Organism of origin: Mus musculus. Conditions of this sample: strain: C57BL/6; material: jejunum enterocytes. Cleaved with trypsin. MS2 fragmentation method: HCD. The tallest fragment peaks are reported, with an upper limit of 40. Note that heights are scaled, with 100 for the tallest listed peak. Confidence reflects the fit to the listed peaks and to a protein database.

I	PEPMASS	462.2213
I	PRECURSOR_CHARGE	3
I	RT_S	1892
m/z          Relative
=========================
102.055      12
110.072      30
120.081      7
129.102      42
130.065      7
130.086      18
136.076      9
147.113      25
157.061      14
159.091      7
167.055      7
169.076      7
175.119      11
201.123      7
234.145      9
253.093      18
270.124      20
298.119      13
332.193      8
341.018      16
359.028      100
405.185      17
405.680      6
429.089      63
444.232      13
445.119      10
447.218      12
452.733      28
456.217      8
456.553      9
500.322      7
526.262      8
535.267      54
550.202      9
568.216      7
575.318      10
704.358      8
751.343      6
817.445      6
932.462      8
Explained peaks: 147.113 [y1] | 332.193 [y3] | 447.218 [y4] | 575.318 [y5] | 704.358 [y6] | 817.445 [y7] | 932.462 [y8] | 535.267 [y9++] | 568.216 [b4] | 405.680 [b6++] | 129.102 [y1-H2O] | 130.086 [y1-NH3] | 201.123 [y2-NH3] | 526.262 [y9-H2O++] | 298.119 [b2-H2O] | 550.202 [b4-H2O] | 102.055 [a1] | 456.217 [parent-H2O+++] | 456.553 [parent-NH3+++] | 110.072 [imm. H] | 159.091 [imm. W]
Leading candidate: (+42.01)-SWHDIEKDNAK (85%)
PTMs: acetylation on the N-terminus
Chemical formula: C60H89N17O21
Calculated monoisotopic mass: 1383.6419 Da
Error: +0.1 ppm
Matched intensity: 45%
Backbone bonds with an ion: 8 of 10
From protein: Protein transport protein Sec23A (Sec23a, Q01405)
Location: 312-322
Neutral mass: 1383.642 Da
Residues the ladder does not order: S1-W2, N9-A10